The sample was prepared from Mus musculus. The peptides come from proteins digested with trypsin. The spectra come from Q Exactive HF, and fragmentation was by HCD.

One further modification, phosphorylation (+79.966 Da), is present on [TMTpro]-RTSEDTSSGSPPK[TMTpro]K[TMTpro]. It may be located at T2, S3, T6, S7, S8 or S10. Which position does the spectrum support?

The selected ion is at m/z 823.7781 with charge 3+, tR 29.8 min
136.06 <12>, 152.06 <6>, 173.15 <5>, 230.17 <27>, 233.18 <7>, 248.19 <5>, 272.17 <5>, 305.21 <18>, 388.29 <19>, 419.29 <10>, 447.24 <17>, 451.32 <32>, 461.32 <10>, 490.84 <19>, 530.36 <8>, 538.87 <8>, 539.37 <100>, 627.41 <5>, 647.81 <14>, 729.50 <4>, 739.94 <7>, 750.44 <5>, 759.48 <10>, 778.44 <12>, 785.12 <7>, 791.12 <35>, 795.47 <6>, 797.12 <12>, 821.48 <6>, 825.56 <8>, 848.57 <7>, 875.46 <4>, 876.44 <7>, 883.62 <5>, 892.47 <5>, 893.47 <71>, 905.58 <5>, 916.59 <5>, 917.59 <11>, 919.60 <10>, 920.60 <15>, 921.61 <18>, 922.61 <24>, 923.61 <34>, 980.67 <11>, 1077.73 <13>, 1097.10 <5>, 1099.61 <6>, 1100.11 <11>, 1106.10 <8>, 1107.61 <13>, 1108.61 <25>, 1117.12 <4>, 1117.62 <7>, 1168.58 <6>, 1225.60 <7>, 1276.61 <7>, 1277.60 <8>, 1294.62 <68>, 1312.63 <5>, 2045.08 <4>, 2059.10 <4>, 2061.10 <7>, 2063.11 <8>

The modification lies on S10, hence [TMTpro]-RTSEDTSSGS[Phospho]PPK[TMTpro]K[TMTpro]. The evidence from b8 at 1168.58 and b9 at 1225.60 fits S10 and not S8. Supporting ion data: b8 at 1168.58 and b9 at 1225.60. Fit: S10, not S7. A modification at S10 accounts for b8 at 1168.58 and b9 at 1225.60, whereas one at T6 does not.

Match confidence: 99%
Ions assigned: 305.21 cleaved tag | 447.24 b5^2 | 451.32 y1 | 461.32 b1 | 490.84 y3^2 | 530.36 int PK[TMTpro] | 539.37 y4^2 | 627.41 int PPK[TMTpro] | 647.81 b10-H3PO4^2 | 739.94 y9-H3PO4^2 | 750.44 a4 | 778.44 b4 | 791.12 p-H3PO4^3 | 875.46 b5-H2O | 876.44 b5-NH3 | 883.62 y2 | 893.47 b5 | 980.67 y3 | 1077.73 y4 | 1168.58 b8 | 1225.60 b9 | 1294.62 b10-H3PO4